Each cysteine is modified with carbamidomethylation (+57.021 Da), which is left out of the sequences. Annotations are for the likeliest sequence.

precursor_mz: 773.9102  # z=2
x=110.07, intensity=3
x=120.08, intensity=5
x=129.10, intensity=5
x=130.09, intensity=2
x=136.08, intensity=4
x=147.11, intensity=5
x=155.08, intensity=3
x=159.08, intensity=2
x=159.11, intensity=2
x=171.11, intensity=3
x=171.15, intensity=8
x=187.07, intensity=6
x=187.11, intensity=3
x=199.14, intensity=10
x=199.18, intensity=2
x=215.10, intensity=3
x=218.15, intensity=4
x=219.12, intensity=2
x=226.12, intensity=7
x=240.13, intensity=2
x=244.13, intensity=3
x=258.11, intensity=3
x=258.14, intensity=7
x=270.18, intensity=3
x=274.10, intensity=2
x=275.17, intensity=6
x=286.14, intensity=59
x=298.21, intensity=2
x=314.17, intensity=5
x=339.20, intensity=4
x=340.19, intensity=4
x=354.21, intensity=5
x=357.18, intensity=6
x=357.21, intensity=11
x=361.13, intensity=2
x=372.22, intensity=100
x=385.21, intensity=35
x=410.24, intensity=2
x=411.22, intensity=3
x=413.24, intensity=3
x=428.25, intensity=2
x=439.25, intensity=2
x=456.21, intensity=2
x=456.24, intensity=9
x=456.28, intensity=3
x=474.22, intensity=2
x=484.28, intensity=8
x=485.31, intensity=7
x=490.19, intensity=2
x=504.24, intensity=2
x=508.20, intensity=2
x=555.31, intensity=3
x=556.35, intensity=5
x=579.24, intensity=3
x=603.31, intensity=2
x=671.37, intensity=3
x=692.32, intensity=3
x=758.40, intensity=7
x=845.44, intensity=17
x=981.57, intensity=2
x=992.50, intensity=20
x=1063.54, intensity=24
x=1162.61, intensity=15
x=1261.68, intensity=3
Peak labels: {"372.22": "y4", "286.14": "b3", "385.21": "b4", "1063.54": "y11", "992.50": "y10", "845.44": "y9", "1162.61": "y12", "357.21": "a4", "199.14": "internal VV", "484.28": "b5", "171.15": "internal VV-CO", "485.31": "y5", "758.40": "y8", "226.12": "internal PGA", "258.14": "a3", "275.17": "y3", "187.07": "b2", "314.17": "internal DVV", "129.10": "y1-H2O", "556.35": "y6", "147.11": "y1", "120.08": "imm. F", "354.21": "y4-H2O", "339.20": "internal ALPG", "218.15": "y2", "155.08": "internal PG", "555.31": "b6", "270.18": "internal VVA", "671.37": "y7", "456.28": "a5", "171.11": "internal VA", "1261.68": "y13", "187.11": "internal DV-CO", "215.10": "internal DV", "413.24": "internal DVVV", "361.13": "internal SSDA", "298.21": "internal VVV", "274.10": "internal SDA", "130.09": "y1-NH3", "159.08": "a2"}
Sequence: ADVVVAFSSDALPGAK
Certainty: high
Mods: none; Chemical formula: C69H111N17O23; Calculated monoisotopic mass: 1545.8039 Da; Share of listed intensity explained: 86%; Backbone bonds with an ion: 14 of 15; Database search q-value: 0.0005; Protein: Pyruvate:ferredoxin oxidoreductase and related 2-oxoacid:ferredoxin oxidoreductases, gamma subunit (porG, B5Y9E1); Protein's organism: Coprothermobacter proteolyticus; Order taken from the database: A1-D2

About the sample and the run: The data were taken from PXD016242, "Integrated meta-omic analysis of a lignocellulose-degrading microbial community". Digestion protease: trypsin. How were the spectra acquired? On Q Exactive, using HCD.